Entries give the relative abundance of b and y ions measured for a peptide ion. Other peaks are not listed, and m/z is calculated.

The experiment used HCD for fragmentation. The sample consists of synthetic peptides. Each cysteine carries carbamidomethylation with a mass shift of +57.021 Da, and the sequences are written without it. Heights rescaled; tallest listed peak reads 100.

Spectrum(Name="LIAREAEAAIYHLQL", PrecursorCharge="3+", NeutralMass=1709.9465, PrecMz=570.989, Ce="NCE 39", mzs=np.array([1201.658, 1038.594, 928.525, 925.510, 857.488, 854.473, 799.438, 786.451, 783.436, 742.896, 726.404, 673.367, 669.862, 654.393, 583.356, 510.303, 463.259, 454.314, 427.740, 392.222, 373.245, 327.700, 298.213, 292.182, 260.160, 227.175, 132.102]), intensities=np.array([20, 14, 3, 54, 6, 46, 2, 9, 100, 5, 8, 22, 6, 26, 14, 34, 6, 12, 5, 6, 11, 3, 3, 2, 17, 34, 35]), ion=["b_11", "b_10", "y_8", "b_9", "y_7", "b_8", "y_14++", "y_6", "b_7", "y_13++", "b_13++", "y_5", "b_12++", "b_6", "b_5", "y_4", "b_9++", "b_4", "b_8++", "b_7++", "y_3", "b_6++", "b_3", "b_5++", "y_2", "b_2", "y_1"])

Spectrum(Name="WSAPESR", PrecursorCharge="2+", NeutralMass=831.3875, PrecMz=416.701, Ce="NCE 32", mzs=np.array([646.315, 559.283, 488.246, 391.194, 280.145, 274.119, 262.151, 244.627, 175.119]), intensities=np.array([100, 59, 87, 11, 2, 7, 48, 38, 22]), ion=["y_6", "y_5", "y_4", "y_3", "y_5++", "b_2", "y_2", "y_4++", "y_1"])

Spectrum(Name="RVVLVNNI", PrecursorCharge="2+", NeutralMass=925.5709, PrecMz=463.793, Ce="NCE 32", mzs=np.array([795.484, 681.441, 567.398, 468.329, 398.245, 360.188, 355.245, 284.202, 256.177, 246.145, 132.102]), intensities=np.array([26, 53, 59, 100, 2, 2, 25, 2, 3, 10, 11]), ion=["b_7", "b_6", "b_5", "b_4", "b_7++", "y_3", "b_3", "b_5++", "b_2", "y_2", "y_1"])

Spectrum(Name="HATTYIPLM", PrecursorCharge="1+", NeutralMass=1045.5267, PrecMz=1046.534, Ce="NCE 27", mzs=np.array([897.483, 687.346, 574.262, 473.279, 411.199, 360.195, 310.151, 209.103]), intensities=np.array([5, 100, 39, 2, 4, 9, 4, 9]), ion=["b_8", "b_6", "b_5", "y_4", "b_4", "y_3", "b_3", "b_2"])

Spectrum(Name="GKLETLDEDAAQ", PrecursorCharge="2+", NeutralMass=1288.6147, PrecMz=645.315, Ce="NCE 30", mzs=np.array([1143.553, 1072.516, 1001.479, 886.452, 757.409, 648.247, 642.382, 536.761, 529.298, 501.243, 428.250, 404.178, 299.208, 289.151, 218.114, 186.124, 147.076]), intensities=np.array([22, 18, 11, 4, 6, 2, 6, 2, 4, 3, 4, 4, 2, 3, 30, 6, 100]), ion=["b_11", "b_10", "b_9", "b_8", "b_7", "y_6", "b_6", "b_10++", "b_5", "b_9++", "b_4", "y_4", "b_3", "y_3", "y_2", "b_2", "y_1"])